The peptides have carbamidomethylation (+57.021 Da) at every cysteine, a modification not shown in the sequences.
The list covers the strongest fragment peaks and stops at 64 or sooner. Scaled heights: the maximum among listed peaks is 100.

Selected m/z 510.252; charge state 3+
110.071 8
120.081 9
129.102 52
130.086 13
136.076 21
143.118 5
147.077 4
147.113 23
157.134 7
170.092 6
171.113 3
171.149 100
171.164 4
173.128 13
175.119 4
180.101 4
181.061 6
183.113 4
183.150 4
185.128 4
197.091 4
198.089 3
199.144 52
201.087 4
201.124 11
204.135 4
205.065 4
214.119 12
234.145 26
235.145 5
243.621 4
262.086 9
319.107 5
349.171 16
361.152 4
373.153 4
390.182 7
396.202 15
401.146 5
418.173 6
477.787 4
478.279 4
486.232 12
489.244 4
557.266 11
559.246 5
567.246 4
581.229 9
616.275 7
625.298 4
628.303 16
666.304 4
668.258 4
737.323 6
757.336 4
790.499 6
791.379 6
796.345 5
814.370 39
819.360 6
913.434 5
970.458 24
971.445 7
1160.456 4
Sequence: VVVNM(+15.99)GVGEAAHDSK 99%
Calculated mass: 1527.7351 Da | Stretches of unproven order: none
Peaks accounted for: 110.071 -> immonium H, 129.102 -> y1-18, 130.086 -> y1-17, 147.113 -> y1, 171.149 -> a2, 199.144 -> b2, 201.087 -> internal EA, 205.065 -> internal M(+15.99)G, 214.119 -> internal VN, 234.145 -> y2, 243.621 -> y4^2, 262.086 -> internal NM(+15.99), 319.107 -> internal NM(+15.99)G, 349.171 -> y3, 361.152 -> internal VNM(+15.99), 418.173 -> internal VNM(+15.99)G, 486.232 -> y4, 557.266 -> y5, 559.246 -> y11^2, 616.275 -> y12^2, 628.303 -> y6, 757.336 -> y7, 796.345 -> y8-18, 814.370 -> y8, 913.434 -> y9, 970.458 -> y10

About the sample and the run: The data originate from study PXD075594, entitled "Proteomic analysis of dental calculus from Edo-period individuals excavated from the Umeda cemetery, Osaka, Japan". The sample: organism: Homo sapiens; material: dental calculus (archaeological). Proteins were subjected to digestion with trypsin. Precursors were fragmented using HCD; instrument: Q Exactive Plus.